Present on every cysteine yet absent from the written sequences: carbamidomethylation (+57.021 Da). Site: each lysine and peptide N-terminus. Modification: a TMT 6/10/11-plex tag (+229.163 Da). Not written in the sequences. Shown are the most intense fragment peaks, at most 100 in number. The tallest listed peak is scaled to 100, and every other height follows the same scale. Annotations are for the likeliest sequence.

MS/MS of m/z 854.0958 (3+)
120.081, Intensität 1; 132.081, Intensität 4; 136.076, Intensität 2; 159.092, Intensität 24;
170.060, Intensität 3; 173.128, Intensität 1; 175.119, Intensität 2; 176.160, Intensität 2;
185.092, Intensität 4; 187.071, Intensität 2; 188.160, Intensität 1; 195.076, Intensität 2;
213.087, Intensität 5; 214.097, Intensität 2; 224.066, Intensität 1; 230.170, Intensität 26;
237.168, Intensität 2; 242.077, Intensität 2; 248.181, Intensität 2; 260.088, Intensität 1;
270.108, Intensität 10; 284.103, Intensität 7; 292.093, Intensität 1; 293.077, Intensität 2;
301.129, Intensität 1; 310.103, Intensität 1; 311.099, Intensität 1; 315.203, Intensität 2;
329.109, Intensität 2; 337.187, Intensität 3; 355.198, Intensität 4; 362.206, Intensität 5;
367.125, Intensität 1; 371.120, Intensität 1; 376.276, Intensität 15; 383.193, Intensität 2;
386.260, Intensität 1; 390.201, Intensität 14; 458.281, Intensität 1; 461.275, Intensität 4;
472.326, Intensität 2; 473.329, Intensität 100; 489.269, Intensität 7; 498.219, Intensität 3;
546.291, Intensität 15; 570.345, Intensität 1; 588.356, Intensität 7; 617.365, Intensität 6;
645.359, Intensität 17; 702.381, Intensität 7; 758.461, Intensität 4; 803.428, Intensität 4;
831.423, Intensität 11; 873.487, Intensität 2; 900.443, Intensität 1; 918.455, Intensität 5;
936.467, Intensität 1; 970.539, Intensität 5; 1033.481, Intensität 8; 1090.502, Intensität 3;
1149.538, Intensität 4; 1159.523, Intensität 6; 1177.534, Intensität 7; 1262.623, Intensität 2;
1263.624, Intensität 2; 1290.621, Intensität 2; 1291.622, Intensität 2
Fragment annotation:
* 376.276 = y1
* 473.329 = y2
* 237.168 = y2(2+)
* 588.356 = y3
* 758.461 = y5
* 873.487 = y6
* 970.539 = y7
* 390.201 = b1
* 489.269 = b2
* 546.291 = b3
* 645.359 = b4
* 702.381 = b5
* 831.423 = b6
* 918.455 = b7
* 1033.481 = b8
* 1090.502 = b9
* 1177.534 = b10
* 1290.621 = b11
* 570.345 = y3-H2O
* 900.443 = b7-H2O
* 1159.523 = b10-H2O
* 362.206 = a1
* 461.275 = a2
* 617.365 = a4
* 803.428 = a6
* 1149.538 = a10
* 1262.623 = a11
* 185.092 = internal PD-CO
* 187.071 = internal GE
* 213.087 = internal PD
* 242.077 = internal SDG-H2O
* 260.088 = internal SDG
* 270.108 = internal PDG
* 301.129 = internal WN
* 383.193 = internal PDGI
* 498.219 = internal PDGID
* 159.092 = W immonium
* 230.170 = cleaved tag
* 1263.624 = a11 13C
* 1291.622 = b11 13C
Candidates: {"CVGVGESDGSIWNPDGIDPK": "99%"}
Modifications: only the fixed ones; Precursor error: -1.0 ppm; Cleavages seen: 17 of 19; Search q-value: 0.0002; From protein: Glutamate dehydrogenase 1, mitochondrial (Glud1, P10860); Location: 327-346; Measured neutral mass: 2559.266 Da; Residues the ladder does not order: W12-N13, G16-I17

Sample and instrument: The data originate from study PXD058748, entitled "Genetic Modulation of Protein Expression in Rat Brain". In terms of species, the sample is from Rattus norvegicus. Sample details: material: whole brain. Digest: trypsin. Measured on Orbitrap Fusion (HCD).